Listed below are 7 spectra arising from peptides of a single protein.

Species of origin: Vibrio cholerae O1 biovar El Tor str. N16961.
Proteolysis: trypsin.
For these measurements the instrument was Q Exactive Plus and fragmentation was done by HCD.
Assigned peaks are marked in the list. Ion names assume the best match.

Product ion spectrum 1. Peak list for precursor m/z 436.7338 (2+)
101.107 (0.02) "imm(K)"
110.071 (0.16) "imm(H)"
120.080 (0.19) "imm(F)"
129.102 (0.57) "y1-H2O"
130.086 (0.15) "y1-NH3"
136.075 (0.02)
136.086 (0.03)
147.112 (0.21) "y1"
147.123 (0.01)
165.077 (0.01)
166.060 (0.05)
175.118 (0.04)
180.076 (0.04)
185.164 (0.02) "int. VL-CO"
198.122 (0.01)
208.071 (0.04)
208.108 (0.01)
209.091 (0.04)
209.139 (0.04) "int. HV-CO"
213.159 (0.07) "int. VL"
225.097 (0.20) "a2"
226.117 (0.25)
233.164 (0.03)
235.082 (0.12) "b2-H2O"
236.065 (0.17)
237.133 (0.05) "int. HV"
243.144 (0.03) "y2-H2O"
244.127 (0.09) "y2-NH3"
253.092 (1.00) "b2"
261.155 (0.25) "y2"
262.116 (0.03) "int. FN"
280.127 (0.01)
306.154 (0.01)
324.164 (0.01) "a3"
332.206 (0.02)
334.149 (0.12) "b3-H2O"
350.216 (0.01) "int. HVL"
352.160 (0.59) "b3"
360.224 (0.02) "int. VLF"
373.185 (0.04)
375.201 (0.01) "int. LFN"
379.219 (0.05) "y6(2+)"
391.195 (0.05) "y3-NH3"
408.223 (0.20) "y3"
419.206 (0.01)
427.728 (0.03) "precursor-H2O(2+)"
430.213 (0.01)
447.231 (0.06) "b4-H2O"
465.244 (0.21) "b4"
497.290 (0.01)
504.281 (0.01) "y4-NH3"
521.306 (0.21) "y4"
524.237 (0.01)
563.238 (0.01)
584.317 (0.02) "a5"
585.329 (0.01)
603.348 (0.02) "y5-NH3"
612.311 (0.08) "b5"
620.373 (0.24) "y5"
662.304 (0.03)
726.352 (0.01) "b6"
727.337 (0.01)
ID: DHVLFNK, near certain, 99%

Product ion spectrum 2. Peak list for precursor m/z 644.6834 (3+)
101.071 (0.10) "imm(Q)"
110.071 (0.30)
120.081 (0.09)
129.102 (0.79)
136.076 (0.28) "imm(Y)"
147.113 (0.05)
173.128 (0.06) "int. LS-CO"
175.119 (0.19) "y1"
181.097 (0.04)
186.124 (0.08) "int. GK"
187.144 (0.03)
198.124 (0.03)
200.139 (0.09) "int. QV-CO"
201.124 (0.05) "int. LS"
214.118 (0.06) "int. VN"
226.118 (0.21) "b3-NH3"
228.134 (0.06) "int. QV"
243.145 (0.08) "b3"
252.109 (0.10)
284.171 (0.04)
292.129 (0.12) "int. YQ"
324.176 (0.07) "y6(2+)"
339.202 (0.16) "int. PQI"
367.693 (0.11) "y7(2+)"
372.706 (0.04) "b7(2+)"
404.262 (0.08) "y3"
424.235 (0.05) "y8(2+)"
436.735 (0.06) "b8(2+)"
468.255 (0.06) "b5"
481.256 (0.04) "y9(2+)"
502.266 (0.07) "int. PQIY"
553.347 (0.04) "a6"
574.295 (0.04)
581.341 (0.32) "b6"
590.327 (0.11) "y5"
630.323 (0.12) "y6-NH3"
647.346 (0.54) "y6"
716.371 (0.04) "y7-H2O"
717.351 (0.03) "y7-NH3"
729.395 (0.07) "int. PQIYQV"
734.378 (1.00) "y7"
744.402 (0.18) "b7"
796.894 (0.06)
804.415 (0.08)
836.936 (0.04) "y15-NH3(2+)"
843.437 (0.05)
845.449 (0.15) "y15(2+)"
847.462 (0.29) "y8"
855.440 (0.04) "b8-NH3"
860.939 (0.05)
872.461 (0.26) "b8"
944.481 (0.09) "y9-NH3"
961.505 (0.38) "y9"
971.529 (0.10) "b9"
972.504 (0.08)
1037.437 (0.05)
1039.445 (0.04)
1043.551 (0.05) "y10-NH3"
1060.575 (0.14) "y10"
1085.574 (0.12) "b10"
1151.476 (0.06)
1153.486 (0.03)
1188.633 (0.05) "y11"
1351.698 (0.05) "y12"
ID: GGKPQIYQVNLSGGETKR, near certain, 99%

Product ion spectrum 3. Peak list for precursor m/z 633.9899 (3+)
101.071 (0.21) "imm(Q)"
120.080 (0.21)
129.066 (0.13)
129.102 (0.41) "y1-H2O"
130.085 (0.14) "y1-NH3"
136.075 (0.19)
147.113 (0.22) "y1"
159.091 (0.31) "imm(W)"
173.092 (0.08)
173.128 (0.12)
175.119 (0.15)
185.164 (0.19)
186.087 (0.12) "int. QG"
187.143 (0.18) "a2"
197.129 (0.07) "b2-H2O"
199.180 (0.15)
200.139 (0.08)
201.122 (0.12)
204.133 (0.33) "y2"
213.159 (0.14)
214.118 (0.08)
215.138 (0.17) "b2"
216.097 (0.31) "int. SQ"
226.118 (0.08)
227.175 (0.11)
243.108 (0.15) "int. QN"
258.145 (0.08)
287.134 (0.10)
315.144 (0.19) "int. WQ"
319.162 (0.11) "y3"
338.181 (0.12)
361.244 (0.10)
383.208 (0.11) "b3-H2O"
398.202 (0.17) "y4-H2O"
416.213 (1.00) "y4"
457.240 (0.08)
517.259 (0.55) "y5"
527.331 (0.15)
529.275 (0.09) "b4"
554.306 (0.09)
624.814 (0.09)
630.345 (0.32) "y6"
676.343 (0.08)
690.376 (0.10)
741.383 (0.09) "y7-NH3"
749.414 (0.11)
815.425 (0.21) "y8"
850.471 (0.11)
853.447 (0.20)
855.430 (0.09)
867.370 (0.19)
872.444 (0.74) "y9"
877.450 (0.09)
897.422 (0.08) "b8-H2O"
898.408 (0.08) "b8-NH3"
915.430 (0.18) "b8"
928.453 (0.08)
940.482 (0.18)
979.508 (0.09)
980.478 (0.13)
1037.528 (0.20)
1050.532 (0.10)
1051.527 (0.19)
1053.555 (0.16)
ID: LTWQGSQNLGGQITPDGK, near certain, 99%

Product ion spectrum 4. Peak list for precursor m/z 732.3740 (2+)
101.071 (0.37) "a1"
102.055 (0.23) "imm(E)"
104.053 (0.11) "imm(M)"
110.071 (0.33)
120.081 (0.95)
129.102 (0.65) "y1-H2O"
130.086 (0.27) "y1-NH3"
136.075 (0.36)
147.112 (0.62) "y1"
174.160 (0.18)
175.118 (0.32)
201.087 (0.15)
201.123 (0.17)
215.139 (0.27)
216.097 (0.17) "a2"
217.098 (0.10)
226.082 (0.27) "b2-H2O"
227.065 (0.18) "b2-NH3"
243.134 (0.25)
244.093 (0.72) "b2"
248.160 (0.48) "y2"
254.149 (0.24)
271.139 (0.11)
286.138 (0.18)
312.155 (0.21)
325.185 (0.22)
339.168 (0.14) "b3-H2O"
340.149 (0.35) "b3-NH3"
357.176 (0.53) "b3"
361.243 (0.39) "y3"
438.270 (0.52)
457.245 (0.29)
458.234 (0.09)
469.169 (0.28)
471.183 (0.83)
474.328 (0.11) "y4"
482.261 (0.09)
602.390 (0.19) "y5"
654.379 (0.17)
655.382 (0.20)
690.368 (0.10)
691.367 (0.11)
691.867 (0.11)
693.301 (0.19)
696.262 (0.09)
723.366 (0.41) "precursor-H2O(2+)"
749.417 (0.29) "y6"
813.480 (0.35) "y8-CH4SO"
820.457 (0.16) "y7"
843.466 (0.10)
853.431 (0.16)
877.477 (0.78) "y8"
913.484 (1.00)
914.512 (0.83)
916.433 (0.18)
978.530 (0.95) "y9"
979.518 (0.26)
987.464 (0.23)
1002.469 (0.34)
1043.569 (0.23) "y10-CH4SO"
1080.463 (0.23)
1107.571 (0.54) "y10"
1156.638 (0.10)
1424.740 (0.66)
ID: QDLETGAM(+15.99)QILTK, near certain, 99%

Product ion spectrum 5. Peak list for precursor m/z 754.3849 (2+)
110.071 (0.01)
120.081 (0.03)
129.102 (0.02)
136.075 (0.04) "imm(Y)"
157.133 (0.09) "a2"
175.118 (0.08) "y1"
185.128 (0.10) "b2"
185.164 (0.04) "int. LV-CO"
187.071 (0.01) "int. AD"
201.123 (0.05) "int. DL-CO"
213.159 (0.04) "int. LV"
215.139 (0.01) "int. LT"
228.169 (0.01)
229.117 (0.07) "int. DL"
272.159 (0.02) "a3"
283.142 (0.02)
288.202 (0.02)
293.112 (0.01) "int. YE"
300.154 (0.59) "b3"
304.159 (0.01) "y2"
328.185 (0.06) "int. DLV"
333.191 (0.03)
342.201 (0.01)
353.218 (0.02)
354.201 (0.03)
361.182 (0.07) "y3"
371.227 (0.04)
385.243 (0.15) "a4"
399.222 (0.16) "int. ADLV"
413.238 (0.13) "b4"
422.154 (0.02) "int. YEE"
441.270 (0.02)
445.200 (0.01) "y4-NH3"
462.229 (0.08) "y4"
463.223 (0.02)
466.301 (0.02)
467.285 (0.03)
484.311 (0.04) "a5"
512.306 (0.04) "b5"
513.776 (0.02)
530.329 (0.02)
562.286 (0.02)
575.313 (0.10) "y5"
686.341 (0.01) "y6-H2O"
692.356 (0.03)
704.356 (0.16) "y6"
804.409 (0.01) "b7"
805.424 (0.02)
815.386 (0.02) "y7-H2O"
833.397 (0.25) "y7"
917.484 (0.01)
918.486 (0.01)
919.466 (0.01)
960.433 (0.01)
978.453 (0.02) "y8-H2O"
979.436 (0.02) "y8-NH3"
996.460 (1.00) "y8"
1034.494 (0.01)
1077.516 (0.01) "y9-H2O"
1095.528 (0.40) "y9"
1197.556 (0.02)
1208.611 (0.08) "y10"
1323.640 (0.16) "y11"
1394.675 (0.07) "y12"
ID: IADLVYEELTGER, near certain, 99%

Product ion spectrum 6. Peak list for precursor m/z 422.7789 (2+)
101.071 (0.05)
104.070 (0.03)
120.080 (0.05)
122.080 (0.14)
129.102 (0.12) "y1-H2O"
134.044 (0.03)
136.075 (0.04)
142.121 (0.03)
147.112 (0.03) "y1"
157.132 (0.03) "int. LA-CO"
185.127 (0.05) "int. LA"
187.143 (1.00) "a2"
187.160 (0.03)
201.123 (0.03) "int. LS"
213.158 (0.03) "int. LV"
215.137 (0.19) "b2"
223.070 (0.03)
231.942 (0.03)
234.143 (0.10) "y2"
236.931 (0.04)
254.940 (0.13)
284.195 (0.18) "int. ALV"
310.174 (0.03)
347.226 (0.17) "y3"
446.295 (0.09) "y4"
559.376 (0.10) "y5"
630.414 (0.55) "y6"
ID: TLALVLSK, near certain, 99%

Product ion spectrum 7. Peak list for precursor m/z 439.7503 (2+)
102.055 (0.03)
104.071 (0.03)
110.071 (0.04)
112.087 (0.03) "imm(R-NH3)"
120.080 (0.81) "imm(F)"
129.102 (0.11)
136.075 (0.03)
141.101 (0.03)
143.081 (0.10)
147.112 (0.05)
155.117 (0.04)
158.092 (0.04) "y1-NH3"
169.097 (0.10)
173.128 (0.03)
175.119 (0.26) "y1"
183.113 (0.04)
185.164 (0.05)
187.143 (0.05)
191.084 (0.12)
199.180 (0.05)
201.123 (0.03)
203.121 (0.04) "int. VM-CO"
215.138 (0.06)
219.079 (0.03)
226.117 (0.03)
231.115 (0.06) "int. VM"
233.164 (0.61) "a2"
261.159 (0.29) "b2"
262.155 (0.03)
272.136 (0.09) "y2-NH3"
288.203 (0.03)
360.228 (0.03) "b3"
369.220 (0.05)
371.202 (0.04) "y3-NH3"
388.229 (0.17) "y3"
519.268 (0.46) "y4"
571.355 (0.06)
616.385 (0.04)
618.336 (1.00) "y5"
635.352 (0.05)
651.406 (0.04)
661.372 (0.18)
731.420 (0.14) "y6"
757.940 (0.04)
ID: FLVMVNR, near certain, 99%

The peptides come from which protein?
Tol-Pal system protein TolB (tolB, Q9KR11).

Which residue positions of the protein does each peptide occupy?
DHVLFNK (146-152), IADLVYEELTGER (168-180), TLALVLSK (277-284), GGKPQIYQVNLSGGETKR (329-346), LTWQGSQNLGGQITPDGK (347-364), FLVMVNR (365-371), QDLETGAMQILTK (381-393).

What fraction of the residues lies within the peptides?
covered=84; length=450 residues; coverage=19%